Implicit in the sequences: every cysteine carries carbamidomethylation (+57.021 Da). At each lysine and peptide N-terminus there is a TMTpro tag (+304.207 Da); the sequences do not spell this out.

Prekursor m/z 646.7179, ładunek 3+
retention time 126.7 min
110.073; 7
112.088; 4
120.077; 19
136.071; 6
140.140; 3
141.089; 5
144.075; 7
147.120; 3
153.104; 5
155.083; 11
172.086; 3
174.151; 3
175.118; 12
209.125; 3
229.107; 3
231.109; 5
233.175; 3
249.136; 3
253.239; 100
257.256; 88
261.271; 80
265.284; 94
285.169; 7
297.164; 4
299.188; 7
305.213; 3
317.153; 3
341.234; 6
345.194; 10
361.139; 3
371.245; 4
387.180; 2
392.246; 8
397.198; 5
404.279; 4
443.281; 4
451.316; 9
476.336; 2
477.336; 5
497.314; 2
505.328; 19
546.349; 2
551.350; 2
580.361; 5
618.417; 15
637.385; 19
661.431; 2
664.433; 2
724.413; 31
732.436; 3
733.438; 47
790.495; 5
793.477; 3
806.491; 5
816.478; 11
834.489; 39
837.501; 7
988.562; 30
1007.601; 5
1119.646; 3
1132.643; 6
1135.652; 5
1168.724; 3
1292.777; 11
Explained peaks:
y1	451.316
y2	580.361
y3	637.385
y4	724.413
y5	837.501
y7	1007.601
b1	392.246
b2	505.328
b3	618.417
b4	733.438
b5	834.489
b7	988.562
b5-18	816.478
a2	477.336
a5	806.491
intact tag	305.213
Possible sequences: {"SIIDTPGILSGEK": 0.99}
Theoretical neutral mass: 1937.1330 Da | Mass error: -0.6 ppm | Bond coverage: 12 of 12 | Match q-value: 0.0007 | Termini: one end was not made by the enzyme | Stretches of unproven order: none

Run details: The sample analysed here came from Cricetulus griseus. Digestion protease: trypsin. The measurements were made on timsTOF Pro.